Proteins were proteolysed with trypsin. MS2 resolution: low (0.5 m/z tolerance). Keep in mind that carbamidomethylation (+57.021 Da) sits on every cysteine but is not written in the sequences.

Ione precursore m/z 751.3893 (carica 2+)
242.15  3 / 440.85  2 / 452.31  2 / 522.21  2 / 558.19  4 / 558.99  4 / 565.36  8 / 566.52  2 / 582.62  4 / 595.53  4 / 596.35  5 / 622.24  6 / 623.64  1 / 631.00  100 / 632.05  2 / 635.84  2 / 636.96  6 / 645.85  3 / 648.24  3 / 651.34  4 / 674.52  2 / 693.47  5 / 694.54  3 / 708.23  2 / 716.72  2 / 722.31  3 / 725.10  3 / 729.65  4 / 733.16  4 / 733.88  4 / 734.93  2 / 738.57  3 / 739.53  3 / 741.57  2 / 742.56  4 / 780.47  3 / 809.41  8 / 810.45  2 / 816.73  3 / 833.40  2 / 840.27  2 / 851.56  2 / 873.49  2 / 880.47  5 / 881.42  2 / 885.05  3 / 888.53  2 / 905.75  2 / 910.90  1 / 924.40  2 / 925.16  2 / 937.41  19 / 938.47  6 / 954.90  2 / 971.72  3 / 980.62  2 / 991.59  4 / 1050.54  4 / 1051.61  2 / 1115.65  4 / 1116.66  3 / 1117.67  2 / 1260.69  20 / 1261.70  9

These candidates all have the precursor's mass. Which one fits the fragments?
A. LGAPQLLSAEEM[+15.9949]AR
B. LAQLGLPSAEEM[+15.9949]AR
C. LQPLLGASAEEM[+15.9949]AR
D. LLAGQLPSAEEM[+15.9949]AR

Answer C: LQPLLGASAEEM[+15.9949]AR.

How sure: 99%
Peak assignments:
b2: 242.15
b4: 452.31
y4: 522.21
b5: 565.36
b5+i: 566.52
y12²⁺: 631.00
y5: 651.34
b7: 693.47
b7+i: 694.54
y6: 722.31
prec-H2O²⁺: 742.56
b8: 780.47
y7: 809.41
y7+i: 810.45
b9: 851.56
y8: 880.47
y8+i: 881.42
y9: 937.41
y9+i: 938.47
b10: 980.62
y10: 1050.54
y10+i: 1051.61
y12: 1260.69
y12+i: 1261.70